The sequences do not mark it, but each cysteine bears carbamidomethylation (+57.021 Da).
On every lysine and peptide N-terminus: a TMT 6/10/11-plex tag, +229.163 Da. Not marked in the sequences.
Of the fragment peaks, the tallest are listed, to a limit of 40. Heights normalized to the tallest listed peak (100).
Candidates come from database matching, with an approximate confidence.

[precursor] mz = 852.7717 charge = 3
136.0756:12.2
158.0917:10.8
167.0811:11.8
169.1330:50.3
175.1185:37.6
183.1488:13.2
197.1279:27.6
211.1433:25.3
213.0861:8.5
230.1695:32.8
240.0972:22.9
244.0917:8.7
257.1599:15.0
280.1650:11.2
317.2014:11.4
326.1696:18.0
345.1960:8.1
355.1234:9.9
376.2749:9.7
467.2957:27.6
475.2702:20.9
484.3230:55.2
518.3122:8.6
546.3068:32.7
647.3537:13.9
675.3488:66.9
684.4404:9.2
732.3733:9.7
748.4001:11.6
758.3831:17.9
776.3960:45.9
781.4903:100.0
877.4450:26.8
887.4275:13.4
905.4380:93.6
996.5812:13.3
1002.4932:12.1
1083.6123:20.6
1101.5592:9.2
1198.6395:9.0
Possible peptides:
- SGTAETEPVEQDSSQPSLPLVR: 99%
Modifications: only the fixed ones
Error: +0.6 ppm
Cleavages seen: 15 of 21
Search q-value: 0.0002
Source protein: TP53-binding protein 1 (TP53BP1, Q12888)
Protein's organism: Homo sapiens
Residues whose order the peaks leave open: G2-T3, E10-Q11, S14-Q15, S17-L18, P19-V21
Assigned peaks:
- 781.4903: y7
- 905.4380: b7
- 675.3488: b5
- 484.3230: y4
- 169.1330: int(PV-CO)
- 776.3960: b6
- 175.1185: y1
- 230.1695: whole tag
- 546.3068: b4
- 197.1279: int(PV)
- 467.2957: y4-NH3
- 877.4450: a7
- 211.1433: int(LP)
- 475.2702: b3
- 1083.6123: y10
- 326.1696: int(EPV)
- 758.3831: b6-H2O
- 257.1599: y2-NH3
- 647.3537: a5
- 887.4275: b7-H2O
- 996.5812: y9
- 183.1488: int(LP-CO)
- 1002.4932: b8
- 748.4001: a6
- 317.2014: b1
- 158.0917: y1-NH3
- 684.4404: y6
- 1101.5592: b9
- 1198.6395: y11
- 244.0917: int(QD)
- 518.3122: a4

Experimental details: The sample under study is from Homo sapiens. Conditions of this sample: strain: KKU-100; material: biliary tract cancer cells; extract: whole proteome. The peptides result from digestion with trypsin. Tandem mass spectra were obtained on Q Exactive.